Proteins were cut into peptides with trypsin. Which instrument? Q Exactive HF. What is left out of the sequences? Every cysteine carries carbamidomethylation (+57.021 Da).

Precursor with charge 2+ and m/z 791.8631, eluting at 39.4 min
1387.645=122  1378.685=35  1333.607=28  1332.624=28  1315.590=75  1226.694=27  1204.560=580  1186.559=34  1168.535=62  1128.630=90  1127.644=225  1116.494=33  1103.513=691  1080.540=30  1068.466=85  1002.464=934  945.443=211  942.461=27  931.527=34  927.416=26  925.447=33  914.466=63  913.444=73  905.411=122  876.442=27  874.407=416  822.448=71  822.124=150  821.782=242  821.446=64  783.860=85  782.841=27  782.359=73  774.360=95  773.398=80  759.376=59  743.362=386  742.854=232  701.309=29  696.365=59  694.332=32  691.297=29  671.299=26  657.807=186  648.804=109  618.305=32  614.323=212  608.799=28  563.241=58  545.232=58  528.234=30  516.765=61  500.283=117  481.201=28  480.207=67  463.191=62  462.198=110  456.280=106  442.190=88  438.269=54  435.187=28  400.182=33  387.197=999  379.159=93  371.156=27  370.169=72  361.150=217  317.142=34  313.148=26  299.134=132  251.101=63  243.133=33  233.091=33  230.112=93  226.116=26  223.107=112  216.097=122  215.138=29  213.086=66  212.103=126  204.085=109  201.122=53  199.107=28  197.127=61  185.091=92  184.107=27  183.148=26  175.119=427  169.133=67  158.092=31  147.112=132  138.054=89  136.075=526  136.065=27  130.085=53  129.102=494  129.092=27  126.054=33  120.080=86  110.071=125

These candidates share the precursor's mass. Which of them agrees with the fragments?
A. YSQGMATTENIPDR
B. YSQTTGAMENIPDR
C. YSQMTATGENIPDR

B, which is YSQTTGAMENIPDR. Compare the matched b and y ions: 9 for A, 14 for B and 9 for C.

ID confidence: 99%
Interpreted peaks: 136.08 is imm Y, 158.09 is y1-NH3, 175.12 is y1, 185.09 is internal PD-CO, 212.10 is internal QT-H2O, 213.09 is internal PD, 216.10 is internal SQ, 223.11 is a2, 230.11 is internal QT, 233.09 is b2-H2O, 251.10 is b2, 299.13 is internal SQT-H2O, 317.14 is internal SQT, 361.15 is b3-H2O, 370.17 is y3-NH3, 379.16 is b3, 387.20 is y3, 462.20 is b4-H2O, 480.21 is b4, 500.28 is y4, 563.24 is b5-H2O, 614.32 is y5, 657.81 is y12-H2O^2, 691.30 is b7-H2O, 743.36 is y6, 874.41 is y7, 945.44 is y8, 1002.46 is y9, 1103.51 is y10, 1186.56 is y11-H2O, 1204.56 is y11, 1315.59 is y12-NH3, 1332.62 is y12